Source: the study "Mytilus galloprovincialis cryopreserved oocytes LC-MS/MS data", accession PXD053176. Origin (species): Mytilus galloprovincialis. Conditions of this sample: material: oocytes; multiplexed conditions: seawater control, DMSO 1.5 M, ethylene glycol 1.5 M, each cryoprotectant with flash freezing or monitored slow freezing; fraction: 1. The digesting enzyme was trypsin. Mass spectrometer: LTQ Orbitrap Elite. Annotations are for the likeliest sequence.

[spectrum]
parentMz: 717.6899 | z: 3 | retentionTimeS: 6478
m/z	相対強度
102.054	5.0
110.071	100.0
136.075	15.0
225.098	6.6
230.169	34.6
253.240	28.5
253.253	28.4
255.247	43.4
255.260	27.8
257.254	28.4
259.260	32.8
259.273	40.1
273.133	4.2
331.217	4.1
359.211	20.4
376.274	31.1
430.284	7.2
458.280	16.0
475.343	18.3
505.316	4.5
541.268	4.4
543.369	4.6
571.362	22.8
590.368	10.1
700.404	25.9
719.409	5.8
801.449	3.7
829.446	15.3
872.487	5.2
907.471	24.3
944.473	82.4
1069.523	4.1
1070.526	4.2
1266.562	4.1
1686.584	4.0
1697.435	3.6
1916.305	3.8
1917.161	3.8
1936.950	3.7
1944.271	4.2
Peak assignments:
376.274: y1 +K(tmt)
475.343: y2 +V
590.368: y3 +D
719.409: y4 +E
907.471: y6 +GM
1070.526: y7 +Y
359.211: b1 +(tmt)-E
458.280: b2 +V
571.362: b3 +L
700.404: b4 +E
829.446: b5 +E
944.473: b6 +D
541.268: b7^2+ +H
331.217: a1
430.284: a2
543.369: a3
801.449: a5
102.054: Imm-E
110.071: Imm-H
136.075: Imm-Y
230.169: tag ion
Rank 1: (tmt)-EVLEEDHYGMEDVK(tmt)
Estimated probability: 0.99
Modifications: a TMT 6/10/11-plex tag on the N-terminus and a TMT 6/10/11-plex tag on K14
Chemical formula: C88[13C]8H149N19[15N]2O32S
Intensity explained: 62%
Bond coverage: 12 of 13
Taxon: Mytilus galloprovincialis
Order not fixed by the main ion series: G9-M10